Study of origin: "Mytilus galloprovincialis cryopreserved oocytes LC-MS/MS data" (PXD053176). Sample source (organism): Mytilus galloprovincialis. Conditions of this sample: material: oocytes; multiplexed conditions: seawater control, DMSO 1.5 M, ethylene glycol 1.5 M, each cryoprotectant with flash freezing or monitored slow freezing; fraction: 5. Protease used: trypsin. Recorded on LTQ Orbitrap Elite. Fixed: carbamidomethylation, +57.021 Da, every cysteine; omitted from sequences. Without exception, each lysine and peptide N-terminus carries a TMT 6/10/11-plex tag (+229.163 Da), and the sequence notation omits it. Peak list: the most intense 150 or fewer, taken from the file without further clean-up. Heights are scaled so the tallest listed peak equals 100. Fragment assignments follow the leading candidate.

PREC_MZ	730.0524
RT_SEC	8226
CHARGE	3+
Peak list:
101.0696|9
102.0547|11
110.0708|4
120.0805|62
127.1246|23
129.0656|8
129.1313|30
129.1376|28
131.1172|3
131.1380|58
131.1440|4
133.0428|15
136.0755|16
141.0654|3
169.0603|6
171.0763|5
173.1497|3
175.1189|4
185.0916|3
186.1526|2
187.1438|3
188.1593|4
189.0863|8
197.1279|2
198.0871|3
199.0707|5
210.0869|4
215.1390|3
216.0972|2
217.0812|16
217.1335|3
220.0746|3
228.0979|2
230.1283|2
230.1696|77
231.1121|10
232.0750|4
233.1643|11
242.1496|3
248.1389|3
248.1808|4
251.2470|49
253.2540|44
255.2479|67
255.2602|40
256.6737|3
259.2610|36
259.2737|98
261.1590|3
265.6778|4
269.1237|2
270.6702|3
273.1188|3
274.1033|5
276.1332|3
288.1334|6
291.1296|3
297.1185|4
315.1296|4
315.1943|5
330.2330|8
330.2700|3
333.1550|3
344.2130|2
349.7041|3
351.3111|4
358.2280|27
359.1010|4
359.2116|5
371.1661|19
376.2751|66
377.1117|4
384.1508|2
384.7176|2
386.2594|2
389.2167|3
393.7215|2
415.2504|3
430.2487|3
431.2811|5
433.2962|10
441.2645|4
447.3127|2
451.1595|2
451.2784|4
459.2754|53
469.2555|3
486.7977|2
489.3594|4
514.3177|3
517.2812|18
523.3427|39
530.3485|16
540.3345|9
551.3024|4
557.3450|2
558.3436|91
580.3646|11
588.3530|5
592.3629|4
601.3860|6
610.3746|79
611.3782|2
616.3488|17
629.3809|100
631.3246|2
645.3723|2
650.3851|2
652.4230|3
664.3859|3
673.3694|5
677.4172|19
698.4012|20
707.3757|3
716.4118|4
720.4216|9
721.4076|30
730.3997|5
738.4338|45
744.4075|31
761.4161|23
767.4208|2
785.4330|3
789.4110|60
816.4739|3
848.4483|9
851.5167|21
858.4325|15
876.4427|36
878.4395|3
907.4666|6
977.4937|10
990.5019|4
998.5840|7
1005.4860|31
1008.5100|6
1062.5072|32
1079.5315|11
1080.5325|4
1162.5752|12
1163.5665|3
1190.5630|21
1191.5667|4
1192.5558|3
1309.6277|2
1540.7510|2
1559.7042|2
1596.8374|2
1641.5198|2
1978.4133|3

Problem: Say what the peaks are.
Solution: [(376.2751, "y1"), (523.3427, "y2"), (610.3746, "y3"), (738.4338, "y4"), (851.5167, "y5"), (998.5840, "y6"), (358.2280, "b1"), (459.2754, "b2"), (558.3436, "b3"), (629.3809, "b4"), (789.4110, "b5"), (876.4427, "b6"), (1005.4860, "b7"), (1062.5072, "b8"), (1190.5630, "b9"), (592.3629, "y3-H2O"), (720.4216, "y4-H2O"), (721.4076, "y4-NH3"), (441.2645, "b2-H2O"), (540.3345, "b3-H2O"), (858.4325, "b6-H2O"), (330.2330, "a1"), (431.2811, "a2"), (530.3485, "a3"), (601.3860, "a4"), (761.4161, "a5"), (848.4483, "a6"), (977.4937, "a7"), (1162.5752, "a9"), (189.0863, "int. SE-CO"), (198.0871, "int. QS-H2O"), (199.0707, "int. SE-H2O"), (216.0972, "int. QS"), (217.0812, "int. SE"), (232.0750, "int. AC"), (233.1643, "int. FL-CO"), (242.1496, "int. LQ"), (248.1389, "int. QF-CO"), (261.1590, "int. FL"), (274.1033, "int. SEG"), (276.1332, "int. QF"), (297.1185, "int. EGQ-H2O"), (315.1296, "int. EGQ"), (333.1550, "int. GQF"), (359.1010, "int. CSE-H2O"), (377.1117, "int. CSE"), (389.2167, "int. QFL"), (101.0696, "imm. Q"), (102.0547, "imm. E"), (120.0805, "imm. F"), (133.0428, "imm. C(cam)"), (230.1696, "intact tag"), (127.1246, "reporter ion"), (129.1313, "reporter ion"), (129.1376, "reporter ion"), (131.1380, "reporter ion"), (131.1440, "reporter ion"), (611.3782, "y3 iso1"), (1191.5667, "b9 iso1")]

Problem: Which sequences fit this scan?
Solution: QTVACSEGQFLQSFK
Match probability: 0.99